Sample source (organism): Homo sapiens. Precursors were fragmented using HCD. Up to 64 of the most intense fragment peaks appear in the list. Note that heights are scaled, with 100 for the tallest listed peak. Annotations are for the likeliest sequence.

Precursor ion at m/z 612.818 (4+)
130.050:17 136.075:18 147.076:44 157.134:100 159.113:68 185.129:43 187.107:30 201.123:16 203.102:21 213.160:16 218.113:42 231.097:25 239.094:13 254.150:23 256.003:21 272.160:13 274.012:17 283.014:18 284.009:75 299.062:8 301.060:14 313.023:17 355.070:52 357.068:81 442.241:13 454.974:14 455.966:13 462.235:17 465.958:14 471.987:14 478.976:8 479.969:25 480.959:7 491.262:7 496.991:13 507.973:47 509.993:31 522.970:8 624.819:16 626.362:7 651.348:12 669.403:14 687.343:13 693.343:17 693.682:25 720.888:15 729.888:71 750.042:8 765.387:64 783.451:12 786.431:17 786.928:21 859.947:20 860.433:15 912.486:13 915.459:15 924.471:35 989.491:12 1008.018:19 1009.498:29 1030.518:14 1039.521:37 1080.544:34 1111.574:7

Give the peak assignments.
[(442.241, "y(4)"), (626.362, "y(6) +LA"), (1111.574, "y(10)"), (624.819, "y(11)++ +H"), (729.888, "y(13)++ +PI"), (786.431, "y(14)++ +L"), (859.947, "y(15)++ +M[Oxidation]"), (924.471, "y(16)++ +E"), (1039.521, "y(18)++ +TE"), (693.343, "y(18)+++"), (185.129, "b(2) +AI"), (272.160, "b(3) +S"), (187.107, "y(2)-NH3"), (720.888, "y(13)-H2O++"), (915.459, "y(16)-H2O++"), (1030.518, "y(18)-H2O++"), (1080.544, "y(19)-NH3++"), (254.150, "b(3)-H2O"), (157.134, "a(2)"), (693.682, "y(18)+++ iso1"), (786.928, "y(14)++ iso1")]

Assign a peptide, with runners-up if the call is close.
AISVTEEM[Oxidation]LPIHQDELLAHTGK (confidence 0.99)

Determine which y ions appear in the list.
y4, y6, y10, y11, y13, y14, y15, y16 and y18.